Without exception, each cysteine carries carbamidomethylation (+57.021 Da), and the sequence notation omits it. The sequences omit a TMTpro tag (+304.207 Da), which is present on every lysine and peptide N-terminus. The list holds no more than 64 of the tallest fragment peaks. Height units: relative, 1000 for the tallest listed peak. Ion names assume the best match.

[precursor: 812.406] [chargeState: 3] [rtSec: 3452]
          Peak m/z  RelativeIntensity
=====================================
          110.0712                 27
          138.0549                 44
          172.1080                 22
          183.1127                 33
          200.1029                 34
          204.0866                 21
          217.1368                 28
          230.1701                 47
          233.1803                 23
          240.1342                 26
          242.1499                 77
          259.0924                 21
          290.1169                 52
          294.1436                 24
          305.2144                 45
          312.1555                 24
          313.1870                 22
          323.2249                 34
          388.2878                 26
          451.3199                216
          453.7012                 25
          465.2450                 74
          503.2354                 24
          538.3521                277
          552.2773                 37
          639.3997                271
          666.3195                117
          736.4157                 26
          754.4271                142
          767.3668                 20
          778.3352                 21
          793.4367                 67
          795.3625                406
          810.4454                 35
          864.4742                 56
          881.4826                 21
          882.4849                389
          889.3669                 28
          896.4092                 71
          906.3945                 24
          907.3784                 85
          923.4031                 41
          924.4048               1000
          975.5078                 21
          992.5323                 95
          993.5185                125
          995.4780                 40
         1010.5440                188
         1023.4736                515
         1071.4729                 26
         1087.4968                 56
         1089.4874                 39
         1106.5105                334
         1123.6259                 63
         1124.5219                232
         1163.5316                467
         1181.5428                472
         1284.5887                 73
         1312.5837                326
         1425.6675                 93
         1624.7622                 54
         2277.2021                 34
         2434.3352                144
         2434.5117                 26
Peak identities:
172.1080	int(QA-CO)
200.1029	int(QA)
242.1499	int(IQ)
259.0924	int(EE)
290.1169	int(TGM)
305.2144	tag ion
313.1870	int(IQA)
451.3199	y1
465.2450	b1
538.3521	y2
552.2773	b2
639.3997	y3
666.3195	b3
736.4157	y4-H2O
754.4271	y4
767.3668	a4
778.3352	b4-NH3
793.4367	y5-H2O
795.3625	b4
864.4742	y6-H2O
882.4849	y6
896.4092	a5
906.3945	b5-H2O
907.3784	b5-NH3
924.4048	b5
992.5323	y7-H2O
993.5185	y7-NH3
995.4780	a6
1010.5440	y7
1023.4736	b6
1106.5105	b7-H2O
1123.6259	y8
1124.5219	b7
1163.5316	b8-H2O
1181.5428	b8
1284.5887	a9
1312.5837	b9
1425.6675	b10
1624.7622	b12
Proposed peptide: CSNEEVTGMIQAGDTSK
Match probability: 0.99
PTMs: only the fixed ones; Molecular formula: C87[13C]14H169N23[15N]4O37S2; Calculated monoisotopic mass: 2434.1965 Da; Cleavages seen: 16 of 16; Precursor neutral mass: 2434.196 Da; Residues whose order the peaks leave open: none

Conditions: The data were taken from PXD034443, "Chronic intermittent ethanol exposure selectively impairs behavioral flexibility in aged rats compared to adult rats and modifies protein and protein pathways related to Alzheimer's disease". The sample material stems from Rattus norvegicus. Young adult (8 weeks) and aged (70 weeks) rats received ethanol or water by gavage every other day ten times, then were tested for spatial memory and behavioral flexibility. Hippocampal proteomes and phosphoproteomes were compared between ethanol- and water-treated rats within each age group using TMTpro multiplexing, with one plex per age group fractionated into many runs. Experimental condition: material: hippocampus; time: young adult (8 weeks old at start); tmt mix: ethanol gavage and water gavage rats; fraction: 17. The proteins had been digested by trypsin. Source instrument: Q Exactive HF.